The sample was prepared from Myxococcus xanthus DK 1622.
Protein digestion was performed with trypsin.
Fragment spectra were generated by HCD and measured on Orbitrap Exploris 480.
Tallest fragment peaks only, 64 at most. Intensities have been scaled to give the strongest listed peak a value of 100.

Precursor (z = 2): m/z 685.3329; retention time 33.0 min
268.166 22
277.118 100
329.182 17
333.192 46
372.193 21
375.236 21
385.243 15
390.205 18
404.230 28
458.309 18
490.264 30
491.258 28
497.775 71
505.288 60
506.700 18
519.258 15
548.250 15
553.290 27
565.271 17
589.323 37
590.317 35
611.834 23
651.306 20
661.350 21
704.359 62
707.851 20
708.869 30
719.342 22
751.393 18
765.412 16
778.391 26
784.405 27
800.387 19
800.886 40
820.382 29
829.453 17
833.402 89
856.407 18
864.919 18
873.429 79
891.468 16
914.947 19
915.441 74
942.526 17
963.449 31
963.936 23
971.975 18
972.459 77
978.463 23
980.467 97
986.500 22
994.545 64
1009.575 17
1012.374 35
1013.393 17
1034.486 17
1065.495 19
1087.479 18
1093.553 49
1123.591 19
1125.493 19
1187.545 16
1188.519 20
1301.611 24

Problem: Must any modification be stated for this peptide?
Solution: No, none.

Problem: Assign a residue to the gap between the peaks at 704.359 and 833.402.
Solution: Taking the difference yields 129.043, in agreement with glutamate (E), residue mass 129.043.

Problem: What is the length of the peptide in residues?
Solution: 11 amino acid residues.

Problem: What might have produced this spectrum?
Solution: EFLFEDVDLSR
Chance of being right: 0.99

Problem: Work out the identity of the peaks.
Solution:
m/z 375.236: y3
m/z 490.264: y4
m/z 704.359: y6
m/z 833.402: y7
m/z 980.467: y8
m/z 1093.553: y9
m/z 277.118: b2
m/z 390.205: b3
m/z 963.449: y8-NH3
m/z 372.193: b3-H2O
m/z 519.258: b4-H2O
Probable second peptide in the scan: MMGHDLPDDLYGAVVEPLGHVSAASR/4 at m/z 685.08, with y5 491.258, y8 784.405, y10 994.545, y11 1123.591